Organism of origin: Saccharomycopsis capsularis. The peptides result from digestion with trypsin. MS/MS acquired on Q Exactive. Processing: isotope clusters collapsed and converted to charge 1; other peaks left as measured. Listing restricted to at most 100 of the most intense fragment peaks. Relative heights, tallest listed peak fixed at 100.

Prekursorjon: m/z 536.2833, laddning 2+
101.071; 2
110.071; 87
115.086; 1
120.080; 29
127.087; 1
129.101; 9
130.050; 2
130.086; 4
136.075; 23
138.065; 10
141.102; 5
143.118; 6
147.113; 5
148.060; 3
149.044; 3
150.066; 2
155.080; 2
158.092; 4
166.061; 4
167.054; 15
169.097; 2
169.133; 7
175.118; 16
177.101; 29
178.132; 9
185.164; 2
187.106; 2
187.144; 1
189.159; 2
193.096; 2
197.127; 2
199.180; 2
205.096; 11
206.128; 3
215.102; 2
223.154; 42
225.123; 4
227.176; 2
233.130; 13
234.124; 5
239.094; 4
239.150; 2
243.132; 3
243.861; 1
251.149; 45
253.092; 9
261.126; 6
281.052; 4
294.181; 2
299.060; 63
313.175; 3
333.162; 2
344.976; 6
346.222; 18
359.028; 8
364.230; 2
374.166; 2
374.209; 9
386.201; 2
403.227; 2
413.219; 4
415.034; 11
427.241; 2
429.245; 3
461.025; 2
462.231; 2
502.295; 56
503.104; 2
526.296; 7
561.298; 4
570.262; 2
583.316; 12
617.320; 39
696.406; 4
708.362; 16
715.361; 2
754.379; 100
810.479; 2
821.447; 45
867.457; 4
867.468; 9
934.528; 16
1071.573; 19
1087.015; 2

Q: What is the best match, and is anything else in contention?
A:
1) GFLHDVRVE (99%)

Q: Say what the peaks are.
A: 754.379 = y6, 110.071 = Imm-H, 502.295 = y4, 251.149 = int LH, 223.154 = int LH-CO, 617.320 = y5, 177.101 = a2, 120.080 = Imm-F, 205.096 = b2, 253.092 = int HD, 867.468 = y7, 413.219 = b7^2+, 148.060 = y1, 130.050 = y1-H2O, 187.106 = int DV-CO, 386.201 = y3-NH3, 570.262 = b5, 403.227 = y3, 215.102 = int DV

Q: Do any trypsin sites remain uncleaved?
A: 1, on the C-terminal side of R7.